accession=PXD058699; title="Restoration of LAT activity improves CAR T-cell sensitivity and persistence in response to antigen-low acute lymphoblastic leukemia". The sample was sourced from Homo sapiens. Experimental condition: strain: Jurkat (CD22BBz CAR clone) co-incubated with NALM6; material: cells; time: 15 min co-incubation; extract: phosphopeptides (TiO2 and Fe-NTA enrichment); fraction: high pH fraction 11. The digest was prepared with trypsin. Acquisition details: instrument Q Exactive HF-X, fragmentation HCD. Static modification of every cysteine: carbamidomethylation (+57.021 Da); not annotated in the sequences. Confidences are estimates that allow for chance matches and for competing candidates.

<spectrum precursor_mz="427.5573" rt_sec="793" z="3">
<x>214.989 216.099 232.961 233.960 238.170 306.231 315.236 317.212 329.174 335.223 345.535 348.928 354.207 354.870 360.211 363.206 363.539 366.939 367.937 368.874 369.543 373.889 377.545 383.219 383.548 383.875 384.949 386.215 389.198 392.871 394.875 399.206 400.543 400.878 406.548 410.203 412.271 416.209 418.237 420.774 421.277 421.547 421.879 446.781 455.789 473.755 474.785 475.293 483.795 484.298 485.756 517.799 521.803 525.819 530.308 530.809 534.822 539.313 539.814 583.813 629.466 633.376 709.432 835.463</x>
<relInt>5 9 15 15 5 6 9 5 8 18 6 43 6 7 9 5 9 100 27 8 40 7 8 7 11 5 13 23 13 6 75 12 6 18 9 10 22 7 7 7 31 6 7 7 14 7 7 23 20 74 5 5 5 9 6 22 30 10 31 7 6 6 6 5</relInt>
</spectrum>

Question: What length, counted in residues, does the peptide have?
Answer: Residues: 11.

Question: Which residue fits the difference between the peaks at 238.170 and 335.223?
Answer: The gap amounts to 97.053; the matching residue is proline (P) at residue mass 97.053.

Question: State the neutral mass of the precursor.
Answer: Neutral mass: 1279.650 Da; formula: (m/z − 1.00728) × 3.

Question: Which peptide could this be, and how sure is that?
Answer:
#1 NTGS(+79.97)PDR(+6.02)K(+4.03)PSK(+4.03) 0.99

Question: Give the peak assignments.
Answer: 484.30 is y9-H3PO4²⁺ | 421.28 is y7²⁺ | 534.82 is y10-H3PO4²⁺ | 412.27 is y7-H2O²⁺ | 335.22 is y3 | 455.79 is y8-H3PO4²⁺ | 216.10 is b2 | 315.24 is y5²⁺ | 583.81 is y10²⁺ | 421.88 is parent-NH3³⁺ | 629.47 is y5 | 306.23 is y5-H2O²⁺ | 238.17 is y2 | 317.21 is y3-H2O

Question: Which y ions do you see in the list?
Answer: y2, y3, y5, y7 and y10.